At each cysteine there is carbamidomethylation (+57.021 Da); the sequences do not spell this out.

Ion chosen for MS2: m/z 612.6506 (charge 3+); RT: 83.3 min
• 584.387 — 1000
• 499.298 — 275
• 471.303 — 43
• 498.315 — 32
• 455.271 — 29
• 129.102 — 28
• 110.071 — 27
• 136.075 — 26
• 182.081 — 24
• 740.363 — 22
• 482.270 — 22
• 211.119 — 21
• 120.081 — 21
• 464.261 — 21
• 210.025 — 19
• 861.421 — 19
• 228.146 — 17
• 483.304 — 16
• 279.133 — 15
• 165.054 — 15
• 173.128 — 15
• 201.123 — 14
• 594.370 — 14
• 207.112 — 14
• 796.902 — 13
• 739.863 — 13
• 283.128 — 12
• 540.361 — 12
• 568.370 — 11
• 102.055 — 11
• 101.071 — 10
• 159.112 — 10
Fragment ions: 182.081 = y1 +Y, 101.071 = immonium Q, 136.075 = immonium Y
Proposed peptide: TGISAQQNRVVGAMQLY - low, 60%
Measured neutral mass: 1834.930 Da

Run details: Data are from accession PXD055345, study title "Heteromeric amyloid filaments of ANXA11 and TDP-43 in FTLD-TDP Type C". The sample material stems from Homo sapiens. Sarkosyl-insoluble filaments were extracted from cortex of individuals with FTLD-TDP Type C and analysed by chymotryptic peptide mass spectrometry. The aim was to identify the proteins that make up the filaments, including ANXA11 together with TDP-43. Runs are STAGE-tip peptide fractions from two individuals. Sample conditions: material: prefrontal cortex, sarkosyl-insoluble filament extract; clinical group: FTLD-TDP type C; extract: sarkosyl-insoluble, chymotrypsin digest; fraction: 1. The digestion used chymotrypsin. MS2 spectra: HCD, acquired on Q Exactive Plus.